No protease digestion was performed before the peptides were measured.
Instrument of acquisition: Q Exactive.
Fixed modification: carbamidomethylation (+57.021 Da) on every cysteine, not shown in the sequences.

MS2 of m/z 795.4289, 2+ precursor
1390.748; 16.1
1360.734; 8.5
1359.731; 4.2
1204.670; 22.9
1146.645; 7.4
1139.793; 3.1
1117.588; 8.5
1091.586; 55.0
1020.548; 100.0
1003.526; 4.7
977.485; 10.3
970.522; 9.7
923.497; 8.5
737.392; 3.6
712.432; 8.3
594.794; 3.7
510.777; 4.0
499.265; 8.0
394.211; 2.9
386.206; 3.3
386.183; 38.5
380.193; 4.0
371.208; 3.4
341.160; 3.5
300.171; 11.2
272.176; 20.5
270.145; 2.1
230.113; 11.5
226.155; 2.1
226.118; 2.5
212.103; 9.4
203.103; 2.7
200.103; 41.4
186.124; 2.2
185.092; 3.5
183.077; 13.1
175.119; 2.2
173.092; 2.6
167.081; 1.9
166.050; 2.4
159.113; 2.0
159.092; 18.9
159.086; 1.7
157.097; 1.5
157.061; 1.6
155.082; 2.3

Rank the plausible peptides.
AQWIAPSVQLTGYR
Confidence: 99%

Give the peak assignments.
internal-PS-28	157.097
immonium W	159.092
internal-PS-18	167.081
y1	175.119
b2-17	183.077
internal-PS	185.092
b2	200.103
internal-WI-28	272.176
internal-WI	300.171
internal-WIA	371.208
b3	386.183
b4	499.265
y9^2	510.777
y6	737.392
y8	923.497
y9-17	1003.526
y9	1020.548
y10	1091.586
y11	1204.670
y12	1390.748

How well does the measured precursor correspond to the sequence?
Referenced to the computed m/z of 795.4254, the error is +4.4 ppm.